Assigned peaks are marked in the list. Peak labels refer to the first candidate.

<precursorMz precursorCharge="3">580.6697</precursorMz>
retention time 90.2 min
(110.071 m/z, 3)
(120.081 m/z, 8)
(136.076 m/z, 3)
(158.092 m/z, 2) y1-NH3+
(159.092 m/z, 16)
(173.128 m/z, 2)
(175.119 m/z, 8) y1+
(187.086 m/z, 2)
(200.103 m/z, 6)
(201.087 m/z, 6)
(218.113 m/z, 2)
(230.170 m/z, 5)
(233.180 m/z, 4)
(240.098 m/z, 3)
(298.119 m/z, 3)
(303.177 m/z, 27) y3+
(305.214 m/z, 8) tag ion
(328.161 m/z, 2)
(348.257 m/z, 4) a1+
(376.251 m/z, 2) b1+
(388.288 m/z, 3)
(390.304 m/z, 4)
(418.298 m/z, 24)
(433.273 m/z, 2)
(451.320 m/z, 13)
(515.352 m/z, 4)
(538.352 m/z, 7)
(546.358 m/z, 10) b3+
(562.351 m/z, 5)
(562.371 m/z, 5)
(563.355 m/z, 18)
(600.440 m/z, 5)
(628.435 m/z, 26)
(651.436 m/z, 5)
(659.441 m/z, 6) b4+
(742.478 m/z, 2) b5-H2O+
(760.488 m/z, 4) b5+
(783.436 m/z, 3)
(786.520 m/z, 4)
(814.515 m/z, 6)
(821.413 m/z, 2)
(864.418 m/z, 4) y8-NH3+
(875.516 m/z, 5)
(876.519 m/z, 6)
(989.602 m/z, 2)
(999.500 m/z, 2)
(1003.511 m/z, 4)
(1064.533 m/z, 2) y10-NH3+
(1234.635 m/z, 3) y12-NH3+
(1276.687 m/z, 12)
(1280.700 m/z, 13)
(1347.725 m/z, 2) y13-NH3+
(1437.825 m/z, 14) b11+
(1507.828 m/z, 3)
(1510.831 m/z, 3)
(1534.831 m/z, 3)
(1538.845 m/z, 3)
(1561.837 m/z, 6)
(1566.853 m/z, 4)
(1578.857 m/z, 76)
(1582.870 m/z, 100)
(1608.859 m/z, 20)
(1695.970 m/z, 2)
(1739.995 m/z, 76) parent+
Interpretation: [+304.2071]-ALGLTVSLIQDAGR plus a sodium ion in place of a proton (+21.982 Da), site not determined
Match confidence: 40%

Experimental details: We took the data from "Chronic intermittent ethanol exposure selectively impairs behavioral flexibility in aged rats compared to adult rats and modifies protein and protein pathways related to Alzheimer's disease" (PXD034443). The material is from Rattus norvegicus. Sample details: material: hippocampus; time: aged (70 weeks old at start); tmt mix: ethanol gavage and water gavage rats; fraction: 16. enzyme=trypsin. For these measurements the instrument was Q Exactive HF.